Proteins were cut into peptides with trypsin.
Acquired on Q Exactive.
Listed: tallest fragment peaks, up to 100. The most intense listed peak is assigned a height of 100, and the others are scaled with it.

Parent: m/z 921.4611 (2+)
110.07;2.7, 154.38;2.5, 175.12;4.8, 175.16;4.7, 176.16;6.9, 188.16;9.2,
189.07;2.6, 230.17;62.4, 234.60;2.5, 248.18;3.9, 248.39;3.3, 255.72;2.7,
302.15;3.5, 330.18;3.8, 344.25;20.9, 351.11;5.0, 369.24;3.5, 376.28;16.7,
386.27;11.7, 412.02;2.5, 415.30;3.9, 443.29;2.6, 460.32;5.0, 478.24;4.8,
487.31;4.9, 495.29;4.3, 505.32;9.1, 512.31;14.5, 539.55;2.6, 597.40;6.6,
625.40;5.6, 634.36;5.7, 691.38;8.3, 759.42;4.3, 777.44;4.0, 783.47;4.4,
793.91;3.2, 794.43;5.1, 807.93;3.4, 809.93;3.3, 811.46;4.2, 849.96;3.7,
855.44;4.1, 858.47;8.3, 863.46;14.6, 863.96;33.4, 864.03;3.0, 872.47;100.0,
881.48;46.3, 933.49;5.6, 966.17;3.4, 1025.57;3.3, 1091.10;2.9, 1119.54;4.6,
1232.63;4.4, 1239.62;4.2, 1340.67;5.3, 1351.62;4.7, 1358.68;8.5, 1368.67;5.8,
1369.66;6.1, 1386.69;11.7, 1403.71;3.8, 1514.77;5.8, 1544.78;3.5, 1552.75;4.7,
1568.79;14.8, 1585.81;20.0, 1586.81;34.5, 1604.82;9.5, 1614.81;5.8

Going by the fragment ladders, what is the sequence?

Precursor m/z 921.4611, charge 2+, neutral mass 1840.908 Da.

y series, C-terminal end first, starting from the mass of water plus a proton (19.018):
y1 376.28: +357.26 = K(+229.16)
y2 505.32: +129.04 = E
y3 634.36: +129.04 = E
y4 691.38: +57.02 = G
y6 933.49: +242.11 = a gap that could be E + L/I, or N + Q
y8 1119.54: +186.05 = a gap that could be A + D, or E + G
y9 1232.63: +113.09 = L/I
Going from the last y ion to the whole peptide (MH+): 609.28 = an open gap

b-ion ladder, read starting at the N-terminus, from a single proton (1.007):
b1 386.27: +385.26 = R with the terminal +229.16
b2 443.29: +57.02 = G

Joining the ladders at b 443.29 and y 1232.63: 167.00 = S(+79.97)

That gives [+229.1629]-RGS[+79.9663]L<186.05><242.11>GEEK[+229.1629]; these steps do not settle the rest. Each L may be isoleucine.

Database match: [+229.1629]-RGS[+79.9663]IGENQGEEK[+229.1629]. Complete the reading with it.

GE accounts for the 186.05 gap (calc. 186.064).
NQ accounts for the 242.11 gap (calc. 242.102).
Total: 1840.909 Da calculated, 1840.908 Da from the precursor.

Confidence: 0.99
Interpreted peaks: 230.17 = whole tag, 376.28 = y1, 386.27 = b1, 415.30 = a2, 443.29 = b2, 487.31 = y2-18, 505.32 = y2, 512.31 = b3-98, 625.40 = b4-98, 634.36 = y3, 691.38 = y4, 811.46 = b6-98, 872.47 = prec-98^2, 933.49 = y6, 1119.54 = y8, 1232.63 = y9, 1239.62 = b10-98, 1358.68 = y11-98, 1368.67 = b11-98